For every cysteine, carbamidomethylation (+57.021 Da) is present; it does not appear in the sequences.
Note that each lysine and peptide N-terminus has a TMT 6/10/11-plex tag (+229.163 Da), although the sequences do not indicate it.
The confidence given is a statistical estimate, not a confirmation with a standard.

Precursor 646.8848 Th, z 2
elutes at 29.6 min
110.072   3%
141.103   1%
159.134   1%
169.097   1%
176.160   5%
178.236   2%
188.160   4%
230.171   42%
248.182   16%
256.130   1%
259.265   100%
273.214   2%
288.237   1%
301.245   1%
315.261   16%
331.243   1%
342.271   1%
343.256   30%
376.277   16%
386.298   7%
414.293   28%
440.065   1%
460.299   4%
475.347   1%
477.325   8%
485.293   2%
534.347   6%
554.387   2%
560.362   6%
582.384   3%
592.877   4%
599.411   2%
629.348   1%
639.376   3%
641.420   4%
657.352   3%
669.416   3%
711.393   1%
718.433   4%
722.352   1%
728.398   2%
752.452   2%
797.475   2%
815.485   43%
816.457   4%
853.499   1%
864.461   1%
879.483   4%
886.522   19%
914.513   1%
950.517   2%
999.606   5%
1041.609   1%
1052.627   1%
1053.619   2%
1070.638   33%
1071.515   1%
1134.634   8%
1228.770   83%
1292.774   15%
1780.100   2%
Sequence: LAPASM(+15.99)TK [99%]
Formula: C51[13C]8H103N11[15N]2O16S; Explained intensity: 46%; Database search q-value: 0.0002; Protein match: D-alanyl-D-alanine carboxypeptidase DacF (dacF, P38422); Protein's organism: Bacillus subtilis; Observed mass: 1291.755 Da
Explained peaks:
ion	m/z
tag ion	230.17
PAS internal	256.13
a1+	315.26
b1+	343.26
y1+	376.28
a2+	386.30
b2+	414.29
y2-NH3+	460.30
y2+	477.33
a4+	554.39
y3-CH4SO+	560.36
b4+	582.38
a5+	641.42
b5+	669.42
y4+	711.39
y5-CH4SO+	718.43
b6-CH4SO+	752.45
y6-CH4SO+	815.49
b6+	816.46
b7-CH4SO+	853.50
y6+	879.48
y7-CH4SO+	886.52
y7+	950.52
p+	1292.77

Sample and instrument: Sample from Bacillus subtilis PY79. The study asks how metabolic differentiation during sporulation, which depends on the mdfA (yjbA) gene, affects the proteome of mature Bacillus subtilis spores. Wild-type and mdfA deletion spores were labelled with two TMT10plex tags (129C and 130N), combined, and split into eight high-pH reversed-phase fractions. Digested with trypsin. The mass spectrometer was Orbitrap Fusion.